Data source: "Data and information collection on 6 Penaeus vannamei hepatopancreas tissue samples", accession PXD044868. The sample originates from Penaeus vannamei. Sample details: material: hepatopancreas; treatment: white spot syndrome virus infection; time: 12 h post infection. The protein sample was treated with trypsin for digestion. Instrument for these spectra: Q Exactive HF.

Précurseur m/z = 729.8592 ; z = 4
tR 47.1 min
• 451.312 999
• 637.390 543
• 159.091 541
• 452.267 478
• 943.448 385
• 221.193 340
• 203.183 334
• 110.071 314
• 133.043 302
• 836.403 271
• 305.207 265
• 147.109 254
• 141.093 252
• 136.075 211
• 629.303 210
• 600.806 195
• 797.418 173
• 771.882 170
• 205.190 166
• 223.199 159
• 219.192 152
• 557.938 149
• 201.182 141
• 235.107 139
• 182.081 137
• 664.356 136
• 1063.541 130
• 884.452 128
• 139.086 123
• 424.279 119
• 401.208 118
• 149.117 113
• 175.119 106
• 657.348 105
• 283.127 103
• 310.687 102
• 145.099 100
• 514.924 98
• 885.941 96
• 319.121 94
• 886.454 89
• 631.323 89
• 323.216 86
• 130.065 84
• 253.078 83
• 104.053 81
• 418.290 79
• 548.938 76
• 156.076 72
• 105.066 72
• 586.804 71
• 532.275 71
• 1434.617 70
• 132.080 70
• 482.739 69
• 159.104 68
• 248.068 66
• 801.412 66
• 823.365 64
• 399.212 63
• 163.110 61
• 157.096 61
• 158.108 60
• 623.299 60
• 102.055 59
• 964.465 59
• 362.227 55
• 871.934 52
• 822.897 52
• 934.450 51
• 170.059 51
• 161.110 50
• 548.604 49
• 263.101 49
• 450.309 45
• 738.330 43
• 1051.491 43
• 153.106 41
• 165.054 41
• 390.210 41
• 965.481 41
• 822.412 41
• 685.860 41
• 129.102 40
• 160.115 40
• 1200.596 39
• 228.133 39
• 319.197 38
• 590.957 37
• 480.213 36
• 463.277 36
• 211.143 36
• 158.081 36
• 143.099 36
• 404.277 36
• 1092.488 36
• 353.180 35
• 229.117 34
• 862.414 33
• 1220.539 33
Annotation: [(451.312, "y1"), (637.390, "y2"), (319.197, "y2^2+"), (797.418, "y3"), (399.212, "y3^2+"), (884.452, "y4"), (623.299, "y7^2+"), (664.356, "b3"), (801.412, "b4"), (401.208, "b4^2+"), (964.465, "b5"), (482.739, "b5^2+"), (1063.541, "b6"), (532.275, "b6^2+"), (1200.596, "b7"), (600.806, "b7^2+"), (657.348, "b8^2+"), (685.860, "b9^2+"), (771.882, "b11^2+"), (514.924, "b11^3+"), (836.403, "b12^2+"), (557.938, "b12^3+"), (885.941, "b13^2+"), (590.957, "b13^3+"), (943.448, "b14^2+"), (629.303, "b14^3+"), (310.687, "y2-17^2+"), (934.450, "b14-18^2+"), (1051.491, "b16-18^2+"), (424.279, "a1"), (228.133, "internal LGG"), (229.117, "internal EV"), (235.107, "internal FS"), (248.068, "internal SC[Carbamidomethyl]"), (263.101, "internal DF"), (102.055, "imm E"), (110.071, "imm H"), (133.043, "imm C(cam)"), (136.075, "imm Y"), (159.091, "imm W")]
Proposed peptides:
1) [iTRAQ8plex]-FPDHYVHLGGDEVDFSC[Carbamidomethyl]WK[iTRAQ8plex] 99%
PTMs: an iTRAQ 8-plex tag on the N-terminus, carbamidomethylation on C17 and an iTRAQ 8-plex tag on K19
Chemical formula: C120[13C]14H190N32[15N]2O37S
Calculated monoisotopic mass: 2915.4162 Da
Precursor mass error: -2.9 ppm
Explained intensity: 53%
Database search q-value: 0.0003
From protein: beta-N-acetylhexosaminidase (C7M84_017251, A0A423SKW6)
Observed mass: 2915.408 Da